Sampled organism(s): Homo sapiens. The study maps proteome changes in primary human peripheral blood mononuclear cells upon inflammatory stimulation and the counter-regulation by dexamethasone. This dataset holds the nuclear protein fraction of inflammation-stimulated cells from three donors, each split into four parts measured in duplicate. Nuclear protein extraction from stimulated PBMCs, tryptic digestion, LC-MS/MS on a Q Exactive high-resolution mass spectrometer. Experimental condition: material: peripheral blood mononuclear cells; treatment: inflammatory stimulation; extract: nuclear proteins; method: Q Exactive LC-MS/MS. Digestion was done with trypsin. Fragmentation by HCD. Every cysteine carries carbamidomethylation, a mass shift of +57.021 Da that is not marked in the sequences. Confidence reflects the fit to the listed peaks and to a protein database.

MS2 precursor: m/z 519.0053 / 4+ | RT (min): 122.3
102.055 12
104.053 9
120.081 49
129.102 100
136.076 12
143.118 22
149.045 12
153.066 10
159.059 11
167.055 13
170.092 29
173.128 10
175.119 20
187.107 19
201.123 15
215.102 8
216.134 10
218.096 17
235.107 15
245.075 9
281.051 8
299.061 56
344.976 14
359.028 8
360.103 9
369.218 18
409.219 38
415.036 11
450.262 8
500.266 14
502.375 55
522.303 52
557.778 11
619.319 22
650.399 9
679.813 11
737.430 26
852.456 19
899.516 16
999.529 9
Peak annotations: [(102.06, "Imm-E"), (104.05, "Imm-M"), (120.08, "Imm-F"), (175.12, "y1"), (218.10, "a2"), (360.10, "int. DED"), (369.22, "y6^2+"), (409.22, "y3"), (500.27, "y8^2+"), (522.30, "y4"), (557.78, "y9^2+"), (650.40, "y5"), (679.81, "y11^2+"), (737.43, "y6"), (852.46, "y7"), (999.53, "y8")]
Top candidate: NMIKEVDEDFDSKLSFR - 0.99
Modified residues: none | Formula: C90H141N23O31S | Monoisotopic mass: 2071.9885 Da | Share of listed intensity explained: 40% | Backbone bonds with an ion: 9 of 16 | From protein: EF-hand domain-containing protein D2 (EFHD2, Q96C19) | Species: Homo sapiens | Neutral mass: 2071.992 Da | Residues whose order the peaks leave open: N1-V6, D7-E8, S15-F16